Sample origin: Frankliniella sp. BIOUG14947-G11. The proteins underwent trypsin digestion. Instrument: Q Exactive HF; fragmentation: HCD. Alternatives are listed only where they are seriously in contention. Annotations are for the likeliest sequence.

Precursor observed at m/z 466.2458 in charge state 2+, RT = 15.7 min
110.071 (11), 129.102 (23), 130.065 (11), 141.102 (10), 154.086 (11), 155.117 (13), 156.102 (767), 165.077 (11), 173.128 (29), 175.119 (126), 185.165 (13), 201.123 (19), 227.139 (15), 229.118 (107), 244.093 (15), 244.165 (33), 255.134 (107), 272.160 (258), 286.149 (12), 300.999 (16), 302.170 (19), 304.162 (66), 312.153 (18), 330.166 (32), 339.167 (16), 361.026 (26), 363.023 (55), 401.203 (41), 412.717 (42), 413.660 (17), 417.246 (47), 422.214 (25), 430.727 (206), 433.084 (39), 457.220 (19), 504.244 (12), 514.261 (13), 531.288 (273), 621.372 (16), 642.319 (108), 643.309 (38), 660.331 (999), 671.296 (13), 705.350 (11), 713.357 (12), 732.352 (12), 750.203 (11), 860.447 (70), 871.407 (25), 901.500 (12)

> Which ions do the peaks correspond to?
175.12 (y1), 244.09 (int. EN), 244.17 (a2), 255.13 (b2-NH3), 272.16 (b2), 286.15 (y2-H2O), 302.17 (int. K(lac)E-CO), 304.16 (y2), 312.15 (int. K(lac)E-H2O), 330.17 (int. K(lac)E), 401.20 (b3), 417.25 (y3), 422.21 (y6-NH3(2+)), 430.73 (y6(2+)), 514.26 (y4-NH3), 531.29 (y4), 642.32 (y5-H2O), 643.31 (y5-NH3), 660.33 (y5), 860.45 (y6)

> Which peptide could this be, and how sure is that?
AK(lac)ENLER (90%)